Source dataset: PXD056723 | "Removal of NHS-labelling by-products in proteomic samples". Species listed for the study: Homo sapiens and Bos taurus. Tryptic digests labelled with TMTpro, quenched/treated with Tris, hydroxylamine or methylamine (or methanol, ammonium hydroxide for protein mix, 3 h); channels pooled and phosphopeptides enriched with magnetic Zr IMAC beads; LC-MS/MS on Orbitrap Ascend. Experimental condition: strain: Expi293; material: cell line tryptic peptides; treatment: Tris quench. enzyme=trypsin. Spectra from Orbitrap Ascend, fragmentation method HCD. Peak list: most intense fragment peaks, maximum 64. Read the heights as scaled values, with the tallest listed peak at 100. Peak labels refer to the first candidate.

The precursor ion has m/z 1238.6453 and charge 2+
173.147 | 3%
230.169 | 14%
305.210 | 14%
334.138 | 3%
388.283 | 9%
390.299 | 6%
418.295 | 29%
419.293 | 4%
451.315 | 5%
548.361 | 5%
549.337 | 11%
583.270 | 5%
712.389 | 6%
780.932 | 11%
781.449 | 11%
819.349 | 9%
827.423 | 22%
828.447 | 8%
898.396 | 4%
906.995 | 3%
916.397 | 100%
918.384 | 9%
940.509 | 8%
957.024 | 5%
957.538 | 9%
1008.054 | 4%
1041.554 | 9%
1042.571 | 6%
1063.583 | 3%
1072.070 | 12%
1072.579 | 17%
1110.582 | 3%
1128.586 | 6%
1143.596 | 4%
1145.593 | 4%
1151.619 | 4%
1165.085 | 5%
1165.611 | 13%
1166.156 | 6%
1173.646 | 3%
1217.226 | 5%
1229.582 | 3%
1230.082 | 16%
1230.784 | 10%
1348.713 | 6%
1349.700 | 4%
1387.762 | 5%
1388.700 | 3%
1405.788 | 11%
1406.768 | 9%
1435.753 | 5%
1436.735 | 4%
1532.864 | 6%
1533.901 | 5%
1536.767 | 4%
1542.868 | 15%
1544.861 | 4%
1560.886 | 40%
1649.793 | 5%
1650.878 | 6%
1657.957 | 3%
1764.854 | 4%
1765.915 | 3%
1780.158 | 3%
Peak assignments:
305.21  whole tag
334.14  y2
390.30  a1
418.30  b1
549.34  b2
583.27  int. PPGTTE
712.39  b3
819.35  y7
827.42  b4
898.40  y8-H2O
916.40  y8
940.51  b5
957.02  b12 2+
1041.55  b6
1072.07  b14 2+
1072.58  b14 2+ isotope
1110.58  b7-H2O
1128.59  b7
1348.71  y9
1536.77  y11
1542.87  b8-H2O
1560.89  b8
1657.96  b9
Best hit: (tmtpro)-IMYDLTSK(tmtpro)PPGTTEWE - 99%
Mods: a TMTpro tag on the N-terminus and a TMTpro tag on K8
Formula: C100[13C]14H176N20[15N]4O34S
Precursor error: -3.7 ppm
Share of listed intensity explained: 57%
Backbone bonds with an ion: 11 of 15
Residues whose order the peaks leave open: P10-T12, T13-E14, W15-E16